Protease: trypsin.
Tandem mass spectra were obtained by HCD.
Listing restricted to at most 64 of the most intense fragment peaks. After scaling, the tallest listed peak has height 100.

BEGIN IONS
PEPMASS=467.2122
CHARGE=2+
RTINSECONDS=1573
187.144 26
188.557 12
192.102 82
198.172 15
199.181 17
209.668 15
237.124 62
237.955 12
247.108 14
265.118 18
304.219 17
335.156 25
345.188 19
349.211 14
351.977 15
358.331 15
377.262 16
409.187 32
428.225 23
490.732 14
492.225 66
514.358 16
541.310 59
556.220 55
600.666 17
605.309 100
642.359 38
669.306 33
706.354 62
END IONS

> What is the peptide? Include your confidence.
YTLM(ox)M(ox)SR
Est. probability: 98%

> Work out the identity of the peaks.
409.187 [y(3)], 556.220 [y(4)], 669.306 [y(5)], 335.156 [y(5)++], 265.118 [b(2)], 345.188 [y(3)-CH4SO], 492.225 [y(4)-CH4SO], 605.309 [y(5)-CH4SO], 706.354 [y(6)-CH4SO], 247.108 [b(2)-H2O], 237.124 [a(2)]

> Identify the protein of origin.
ABC transporter, ATP-binding protein (CT0375, Q8KFF2), residues 263 to 269.

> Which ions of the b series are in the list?
b2.

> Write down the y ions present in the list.
y3, y4 and y5.

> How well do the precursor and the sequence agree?
Error +0.3 ppm vs. calculated m/z 467.2121.